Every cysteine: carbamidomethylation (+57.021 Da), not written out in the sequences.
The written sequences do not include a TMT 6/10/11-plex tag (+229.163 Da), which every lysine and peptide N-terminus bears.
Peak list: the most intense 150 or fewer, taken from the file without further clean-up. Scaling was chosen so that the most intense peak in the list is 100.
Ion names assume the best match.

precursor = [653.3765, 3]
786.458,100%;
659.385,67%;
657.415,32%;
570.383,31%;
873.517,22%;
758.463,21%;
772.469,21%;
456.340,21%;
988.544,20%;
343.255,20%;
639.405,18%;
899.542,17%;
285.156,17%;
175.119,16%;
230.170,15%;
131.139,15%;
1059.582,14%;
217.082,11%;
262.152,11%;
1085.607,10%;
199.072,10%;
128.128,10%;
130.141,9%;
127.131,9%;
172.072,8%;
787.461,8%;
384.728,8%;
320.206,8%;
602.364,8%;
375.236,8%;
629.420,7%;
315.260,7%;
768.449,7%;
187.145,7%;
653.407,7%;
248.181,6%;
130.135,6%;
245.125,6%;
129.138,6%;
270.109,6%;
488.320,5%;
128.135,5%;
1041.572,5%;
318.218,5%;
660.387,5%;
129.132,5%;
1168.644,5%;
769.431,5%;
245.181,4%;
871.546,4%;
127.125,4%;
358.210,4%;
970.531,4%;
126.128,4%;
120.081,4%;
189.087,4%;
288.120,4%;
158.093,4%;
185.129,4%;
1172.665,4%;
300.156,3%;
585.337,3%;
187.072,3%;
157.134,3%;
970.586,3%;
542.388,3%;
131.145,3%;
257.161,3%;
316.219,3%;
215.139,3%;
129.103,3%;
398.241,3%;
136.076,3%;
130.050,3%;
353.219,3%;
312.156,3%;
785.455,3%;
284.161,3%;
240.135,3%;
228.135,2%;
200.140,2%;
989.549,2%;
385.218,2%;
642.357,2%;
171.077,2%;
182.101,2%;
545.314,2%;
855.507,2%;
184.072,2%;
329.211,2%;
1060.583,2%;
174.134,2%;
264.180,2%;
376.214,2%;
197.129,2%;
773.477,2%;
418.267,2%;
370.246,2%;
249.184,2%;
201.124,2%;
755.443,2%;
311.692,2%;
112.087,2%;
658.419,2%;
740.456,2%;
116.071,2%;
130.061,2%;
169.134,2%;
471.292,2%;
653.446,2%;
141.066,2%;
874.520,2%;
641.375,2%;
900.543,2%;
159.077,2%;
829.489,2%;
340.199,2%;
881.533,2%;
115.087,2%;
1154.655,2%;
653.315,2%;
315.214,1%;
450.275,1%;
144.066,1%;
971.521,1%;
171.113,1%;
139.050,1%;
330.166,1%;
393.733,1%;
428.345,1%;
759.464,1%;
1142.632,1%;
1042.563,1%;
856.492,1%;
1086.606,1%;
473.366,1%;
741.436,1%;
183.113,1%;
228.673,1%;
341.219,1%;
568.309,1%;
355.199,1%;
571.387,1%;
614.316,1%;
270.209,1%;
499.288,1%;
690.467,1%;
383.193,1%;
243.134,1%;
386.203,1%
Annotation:
mz,ion
175.12,y1
262.15,y2
375.24,y3
488.32,y4
602.36,y5
659.39,y6
772.47,y7
873.52,y8
988.54,y9
1059.58,y10
1172.67,y11
343.26,b1
456.34,b2
570.38,b3
657.42,b4
786.46,b5
899.54,b6
970.59,b7
1085.61,b8
158.09,y1-NH3
245.13,y2-NH3
358.21,y3-NH3
471.29,y4-NH3
585.34,y5-NH3
641.38,y6-H2O
642.36,y6-NH3
755.44,y7-NH3
855.51,y8-H2O
856.49,y8-NH3
970.53,y9-H2O
971.52,y9-NH3
1041.57,y10-H2O
1154.66,y11-H2O
639.41,b4-H2O
768.45,b5-H2O
769.43,b5-NH3
881.53,b6-H2O
1168.64,b9-H2O
315.26,a1
428.35,a2
542.39,a3
629.42,a4
758.46,a5
871.55,a6
157.13,LA-CO internal
159.08,AD-CO internal
171.11,LG internal
172.07,GN internal
183.11,LS-H2O internal
185.13,LA internal
187.07,AD internal
187.15,TL-CO internal
189.09,SE-CO internal
197.13,TL-H2O internal
199.07,SE-H2O internal
200.14,LN-CO internal
201.12,LS internal
215.14,TL internal
217.08,SE internal
228.14,LN internal
243.13,EL internal
270.11,ADT-H2O internal
285.16,LGN internal
288.12,ADT internal
300.16,LAD internal
312.16,SEL-H2O internal
330.17,SEL internal
341.22,NLL internal
386.20,TLGN internal
398.24,LGNL internal
112.09,imm. R-NH3
230.17,cleaved tag
126.13,reporter ion
127.13,reporter ion
127.13,reporter ion
128.13,reporter ion
128.14,reporter ion
129.13,reporter ion
129.14,reporter ion
130.14,reporter ion
130.14,reporter ion
131.14,reporter ion
131.15,reporter ion
571.39,b3 M+1
658.42,b4 M+1
660.39,y6 M+1
759.46,a5 M+1
773.48,y7 M+1
787.46,b5 M+1
874.52,y8 M+1
900.54,b6 M+1
989.55,y9 M+1
1060.58,y10 M+1
1086.61,b8 M+1
Candidate peptides:
  ILNSELADTLGNLLSR, 0.99
Mods: only the fixed ones | Molecular formula: C82[13C]4H149N22[15N]O28 | Calculated monoisotopic mass: 1957.1047 Da | Precursor error: +1.5 ppm | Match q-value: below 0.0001 | Source protein: Methionine--tRNA ligase, mitochondrial (MetRS-m, Q9VFL5) | Position in protein: 364-379 | Measured neutral mass: 1957.108 Da | Order taken from the database: none

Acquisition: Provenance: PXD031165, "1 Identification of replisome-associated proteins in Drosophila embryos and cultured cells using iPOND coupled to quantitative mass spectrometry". Taxonomy: Drosophila melanogaster. Enzyme used for proteolysis: trypsin. Fragmented by HCD.